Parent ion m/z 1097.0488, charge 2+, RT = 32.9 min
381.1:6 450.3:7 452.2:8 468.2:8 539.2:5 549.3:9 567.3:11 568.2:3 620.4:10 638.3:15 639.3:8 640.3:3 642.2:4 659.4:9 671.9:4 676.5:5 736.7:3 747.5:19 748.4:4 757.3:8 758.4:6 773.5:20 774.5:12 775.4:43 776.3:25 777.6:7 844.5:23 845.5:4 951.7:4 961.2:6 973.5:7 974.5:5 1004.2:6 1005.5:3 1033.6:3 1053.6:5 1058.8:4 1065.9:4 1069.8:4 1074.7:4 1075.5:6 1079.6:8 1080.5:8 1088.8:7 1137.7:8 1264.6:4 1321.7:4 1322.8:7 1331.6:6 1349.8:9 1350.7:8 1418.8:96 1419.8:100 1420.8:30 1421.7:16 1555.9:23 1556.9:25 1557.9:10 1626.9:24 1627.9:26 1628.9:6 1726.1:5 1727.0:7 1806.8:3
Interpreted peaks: y13 M+1 1419.8, y13 1418.8, b8 775.4, y15 M+1 1627.9, y14 M+1 1556.9, b8 M+1 776.3, y15 1626.9, y8 844.5, y14 1555.9, y7 773.5, a8 747.5, b7 638.3, y7 M+1 774.5, b6 567.3, b7-H2O 620.4, b13 1349.8, y6-NH3 659.4, b6-H2O 549.3, b8-H2O 757.3, b7 M+1 639.3, b5 468.2, b13 M+1 1350.7, y9 973.5, b5-H2O 450.3, b13-H2O 1331.6, y19++ 1004.2, y20++ 1053.6, y9 M+1 974.5, y6 676.5, y8 M+1 845.5, y11 1264.6, b6 M+1 568.2
Proposed peptide: SVSGHVAHPGQYEAPMGVTLR (almost certain)
Calculated monoisotopic mass: 2192.0797 Da; Precursor mass error: +1.5 ppm; Matched intensity: 74%; Bond coverage: 11 of 20; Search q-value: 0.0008; From protein: NADH-quinone oxidoreductase subunit F (H641_05903, U1FA80); Location: 251-271; Taxon: Cutibacterium granulosum; Termini: one end was not made by the enzyme; Order taken from the database: S3-H5, P9-G10, Q11-Y12, M16-R21

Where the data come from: The sample originates from Cutibacterium granulosum DSM 20700. Protease for the digest: trypsin. Tandem mass spectra were obtained on Orbitrap Fusion Lumos by means of CID fragmentation. Expect fragment mass errors of up to 0.5 m/z.